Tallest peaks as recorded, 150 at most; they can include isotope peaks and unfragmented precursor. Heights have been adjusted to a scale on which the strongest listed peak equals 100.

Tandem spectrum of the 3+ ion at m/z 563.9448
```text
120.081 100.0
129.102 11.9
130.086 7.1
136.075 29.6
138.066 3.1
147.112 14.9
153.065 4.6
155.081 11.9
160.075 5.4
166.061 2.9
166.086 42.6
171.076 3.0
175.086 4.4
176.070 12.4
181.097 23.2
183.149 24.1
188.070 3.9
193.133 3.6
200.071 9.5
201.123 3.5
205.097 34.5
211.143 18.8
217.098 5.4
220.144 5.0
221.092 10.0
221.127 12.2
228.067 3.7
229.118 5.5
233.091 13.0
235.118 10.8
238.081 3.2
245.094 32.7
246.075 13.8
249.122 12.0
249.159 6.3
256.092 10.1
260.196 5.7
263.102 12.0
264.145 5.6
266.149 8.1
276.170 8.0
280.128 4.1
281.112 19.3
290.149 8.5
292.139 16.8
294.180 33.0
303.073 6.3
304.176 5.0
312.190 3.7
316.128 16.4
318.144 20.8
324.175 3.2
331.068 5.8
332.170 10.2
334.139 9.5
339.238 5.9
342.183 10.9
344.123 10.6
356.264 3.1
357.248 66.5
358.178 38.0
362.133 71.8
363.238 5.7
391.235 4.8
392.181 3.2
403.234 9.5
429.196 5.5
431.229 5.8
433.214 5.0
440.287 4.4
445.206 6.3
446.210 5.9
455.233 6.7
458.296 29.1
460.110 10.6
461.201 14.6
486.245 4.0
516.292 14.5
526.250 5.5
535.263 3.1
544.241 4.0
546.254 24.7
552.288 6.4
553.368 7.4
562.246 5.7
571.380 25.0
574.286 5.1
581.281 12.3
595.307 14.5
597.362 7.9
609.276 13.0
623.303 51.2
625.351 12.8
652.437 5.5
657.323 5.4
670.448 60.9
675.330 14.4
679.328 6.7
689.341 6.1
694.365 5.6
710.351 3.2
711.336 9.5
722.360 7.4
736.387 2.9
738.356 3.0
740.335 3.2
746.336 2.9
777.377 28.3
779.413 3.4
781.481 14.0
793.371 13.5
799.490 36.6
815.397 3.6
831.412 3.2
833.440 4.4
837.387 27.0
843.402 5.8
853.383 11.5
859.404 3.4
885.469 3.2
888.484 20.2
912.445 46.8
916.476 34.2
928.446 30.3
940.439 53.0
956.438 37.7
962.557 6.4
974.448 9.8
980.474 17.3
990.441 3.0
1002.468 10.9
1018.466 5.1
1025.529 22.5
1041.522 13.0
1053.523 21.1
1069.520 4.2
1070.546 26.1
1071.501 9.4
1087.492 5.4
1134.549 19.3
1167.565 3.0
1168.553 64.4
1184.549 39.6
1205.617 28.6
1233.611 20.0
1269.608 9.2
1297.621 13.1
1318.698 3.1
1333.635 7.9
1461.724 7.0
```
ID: M[Oxidation]PLPPHPGHPGYINF
Chance of being right: 99%
Modified residues: oxidation on M1 | Elemental formula: C80H112N20O19S | Monoisotopic mass: 1688.8133 Da | Precursor mass error: -0.5 ppm | Explained intensity: 23% | Precursor neutral mass: 1688.813 Da
Peak assignments: 120.081: Imm-F | 166.086: y1 | 358.178: b3 | 916.476: b9-CH4SO | 294.180: b3-CH4SO | 245.094: b2 | 136.075: Imm-Y | 1070.546: b11-CH4SO | 181.097: b2-CH4SO | 1233.611: b12-CH4SO | 1134.549: b11 | 980.474: b9 | 1297.621: b12 | 263.102: y2-NH3 | 1269.608: a12 | 455.233: b4 | 552.288: b5 | 689.341: b6 | 217.098: a2 | 391.235: b4-CH4SO | 280.128: y2 | 779.413: b8-CH4SO | 710.351: y6

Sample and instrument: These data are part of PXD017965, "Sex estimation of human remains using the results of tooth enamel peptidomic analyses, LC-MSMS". Sample source (organism): Homo sapiens. Sample conditions: material: tooth enamel (archaeological remains). The peptides went into the measurement without being digested by a protease. Mass spectrometer: Q Exactive.